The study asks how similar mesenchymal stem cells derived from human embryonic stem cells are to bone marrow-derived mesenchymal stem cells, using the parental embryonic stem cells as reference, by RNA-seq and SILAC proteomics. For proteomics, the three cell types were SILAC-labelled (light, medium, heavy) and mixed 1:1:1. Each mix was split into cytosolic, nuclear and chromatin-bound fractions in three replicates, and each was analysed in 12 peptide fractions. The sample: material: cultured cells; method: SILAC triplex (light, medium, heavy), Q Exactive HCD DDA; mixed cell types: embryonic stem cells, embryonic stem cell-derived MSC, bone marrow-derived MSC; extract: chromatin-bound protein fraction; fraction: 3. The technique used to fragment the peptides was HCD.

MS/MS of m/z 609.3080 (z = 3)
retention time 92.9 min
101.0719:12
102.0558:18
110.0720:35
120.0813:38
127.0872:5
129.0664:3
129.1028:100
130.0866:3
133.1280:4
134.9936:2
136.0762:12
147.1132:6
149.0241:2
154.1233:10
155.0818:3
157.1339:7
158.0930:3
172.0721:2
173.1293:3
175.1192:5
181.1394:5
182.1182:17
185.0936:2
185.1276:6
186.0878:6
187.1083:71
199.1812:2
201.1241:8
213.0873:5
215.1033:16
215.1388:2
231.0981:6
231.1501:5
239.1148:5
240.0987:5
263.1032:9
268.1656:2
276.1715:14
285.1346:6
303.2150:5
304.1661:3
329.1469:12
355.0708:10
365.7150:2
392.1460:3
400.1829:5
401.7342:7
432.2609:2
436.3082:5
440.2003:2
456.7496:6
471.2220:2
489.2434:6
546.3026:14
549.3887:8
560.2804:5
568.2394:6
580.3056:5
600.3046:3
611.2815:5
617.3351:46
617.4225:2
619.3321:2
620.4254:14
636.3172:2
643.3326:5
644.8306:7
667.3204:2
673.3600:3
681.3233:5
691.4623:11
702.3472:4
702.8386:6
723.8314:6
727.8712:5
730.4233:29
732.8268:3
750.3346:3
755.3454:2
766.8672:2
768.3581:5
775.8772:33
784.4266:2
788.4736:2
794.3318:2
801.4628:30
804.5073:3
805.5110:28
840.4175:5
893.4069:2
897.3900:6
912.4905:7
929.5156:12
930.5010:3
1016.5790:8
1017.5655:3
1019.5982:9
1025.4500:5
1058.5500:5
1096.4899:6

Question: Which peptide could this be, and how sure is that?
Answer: FKFDETEQALANERK
Confidence: 99%
Could also be: none close

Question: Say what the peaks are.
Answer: y1 (147.1132), y2 (303.2150), y3 (432.2609), y4 (546.3026), y5 (617.3351), y6 (730.4233), y6^2 (365.7150), y7 (801.4628), y8 (929.5156), y9 (1058.5500), y10^2 (580.3056), y11^2 (644.8306), y12^2 (702.3472), y13^2 (775.8772), b2 (276.1715), b5 (667.3204), b6 (768.3581), b7 (897.3900), b8 (1025.4500), b9 (1096.4899), b14^2 (840.4175), y1-18 (129.1028), y1-17 (130.0866), y5-17 (600.3046), y7-17 (784.4266), y8-17 (912.4905), y8-17^2 (456.7496), y11-17^2 (636.3172), y13-18^2 (766.8672), b6-18 (750.3346), b7-18^2 (440.2003), internal EQA (329.1469), internal FDE (392.1460), immonium Q (101.0719), immonium E (102.0558), immonium F (120.0813)

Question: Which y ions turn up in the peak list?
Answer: y1, y2, y3, y4, y5, y6, y7, y8, y9, y10, y11, y12 and y13.